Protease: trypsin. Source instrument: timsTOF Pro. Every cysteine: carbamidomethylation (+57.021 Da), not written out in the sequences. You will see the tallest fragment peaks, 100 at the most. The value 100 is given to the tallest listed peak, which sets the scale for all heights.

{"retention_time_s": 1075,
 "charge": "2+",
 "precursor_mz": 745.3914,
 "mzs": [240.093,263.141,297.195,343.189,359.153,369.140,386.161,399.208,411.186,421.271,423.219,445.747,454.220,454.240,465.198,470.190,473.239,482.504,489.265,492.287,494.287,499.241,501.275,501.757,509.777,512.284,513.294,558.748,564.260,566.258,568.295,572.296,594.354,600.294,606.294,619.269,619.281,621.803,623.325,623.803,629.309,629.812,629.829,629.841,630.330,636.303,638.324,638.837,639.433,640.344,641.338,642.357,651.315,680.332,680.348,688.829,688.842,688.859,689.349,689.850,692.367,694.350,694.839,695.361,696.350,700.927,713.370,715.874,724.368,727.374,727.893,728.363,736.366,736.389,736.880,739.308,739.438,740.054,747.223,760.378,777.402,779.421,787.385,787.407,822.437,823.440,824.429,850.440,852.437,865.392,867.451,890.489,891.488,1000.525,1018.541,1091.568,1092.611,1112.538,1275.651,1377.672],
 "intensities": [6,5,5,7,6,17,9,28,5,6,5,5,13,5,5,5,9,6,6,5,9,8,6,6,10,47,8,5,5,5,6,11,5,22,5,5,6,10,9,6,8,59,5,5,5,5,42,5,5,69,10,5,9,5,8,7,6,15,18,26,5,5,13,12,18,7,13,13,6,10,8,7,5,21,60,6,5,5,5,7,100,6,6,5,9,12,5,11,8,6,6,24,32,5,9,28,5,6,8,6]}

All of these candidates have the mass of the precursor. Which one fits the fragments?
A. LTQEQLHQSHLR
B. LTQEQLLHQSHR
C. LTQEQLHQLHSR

Best fit: C
The b and y ion matches total 13 for A, 12 for B and 15 for C.

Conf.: 99%
Matched peaks: y3 399.208, y4 512.284, y5 640.344, y6 777.402, y7 890.489, y7++ 445.747, y8 1018.541, y8++ 509.777, y10 1275.651, y10++ 638.324, y11++ 688.859, b3 343.189, b5 600.294, b6 713.370, b7 850.440, b9 1091.568, y4-H2O 494.287, y5-NH3 623.325, y6-NH3 760.378, y8-H2O 1000.525, y10-H2O++ 629.309, y10-NH3++ 629.812, y11-NH3++ 680.348, b4-H2O 454.220, b6-H2O 695.361, b6-NH3 696.350, b10-NH3++ 606.294, a5 572.296, a7 822.437, precursor-H2O++ 736.389, precursor-NH3++ 736.880, int. TQE 359.153, int. QEQ 386.161, int. LHQL 492.287